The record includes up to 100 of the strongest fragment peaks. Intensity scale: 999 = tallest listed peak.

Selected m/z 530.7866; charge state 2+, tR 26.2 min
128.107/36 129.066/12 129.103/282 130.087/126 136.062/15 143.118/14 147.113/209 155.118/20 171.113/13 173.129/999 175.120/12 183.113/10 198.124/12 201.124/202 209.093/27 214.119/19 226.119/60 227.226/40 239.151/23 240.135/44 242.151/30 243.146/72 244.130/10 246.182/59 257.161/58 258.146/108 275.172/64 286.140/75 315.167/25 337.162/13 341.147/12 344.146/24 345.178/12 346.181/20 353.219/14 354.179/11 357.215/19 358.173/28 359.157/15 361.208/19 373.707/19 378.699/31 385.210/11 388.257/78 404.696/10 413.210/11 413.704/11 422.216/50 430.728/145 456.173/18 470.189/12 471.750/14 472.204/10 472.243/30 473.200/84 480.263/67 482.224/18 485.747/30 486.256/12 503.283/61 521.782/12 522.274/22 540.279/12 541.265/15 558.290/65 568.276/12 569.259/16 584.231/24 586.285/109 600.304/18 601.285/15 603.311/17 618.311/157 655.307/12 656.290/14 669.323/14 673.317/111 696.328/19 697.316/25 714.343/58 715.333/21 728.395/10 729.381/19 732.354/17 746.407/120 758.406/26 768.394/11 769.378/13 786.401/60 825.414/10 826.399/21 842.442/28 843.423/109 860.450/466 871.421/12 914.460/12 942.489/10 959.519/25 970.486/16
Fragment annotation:
  173.13 a2
  860.45 y7
  129.10 y1-H2O
  147.11 y1
  201.12 b2
  618.31 y5
  430.73 y7²⁺
  130.09 y1-NH3
  746.41 y6
  673.32 b6
  843.42 y7-NH3
  258.15 y2-NH3
  473.20 NKDD internal
  388.26 y3
  243.15 NK internal
  480.26 y8²⁺
  558.29 b5
  275.17 y2
  503.28 y4
  786.40 b7
  257.16 y2-H2O
  422.22 y7-NH3²⁺
  242.15 IQ internal
  472.24 KDDI internal
  358.17 NKD internal
  842.44 y7-H2O
  758.41 a7
  959.52 y8
  315.17 b3
  344.15 DDI internal
  522.27 parent-NH3²⁺
  214.12 VN internal
  373.71 y6²⁺
  729.38 y6-NH3
  600.30 y5-H2O
  359.16 KDD internal
  541.27 b5-NH3
  601.29 y5-NH3
  471.75 y8-NH3²⁺
  656.29 b6-NH3
  769.38 b7-NH3
  337.16 b6²⁺
  655.31 b6-H2O
  540.28 b5-H2O
  914.46 b8
  486.26 y4-NH3
  521.78 parent-H2O²⁺
  768.39 b7-H2O
  183.11 b2-H2O
  728.40 y6-H2O
  942.49 y8-NH3
  244.13 KD internal
  472.20 DDIQ internal
Candidate: TVNKDDIQK
Probability: 99%
Chemical formula: C44H77N13O17
Calculated monoisotopic mass: 1059.5560 Da
Precursor error: +2.5 ppm
Bond coverage: 8 of 8
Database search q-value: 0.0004
Source protein: Myosin-11a isoform X1 (myh11a, A0A8M9QFE6)
Position in protein: 69-77
Organism: Danio rerio
Specificity: one end was not made by the enzyme

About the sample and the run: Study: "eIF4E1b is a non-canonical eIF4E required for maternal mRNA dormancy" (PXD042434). The sample was taken from Danio rerio. The protease used was trypsin. Fragmentation mode: HCD.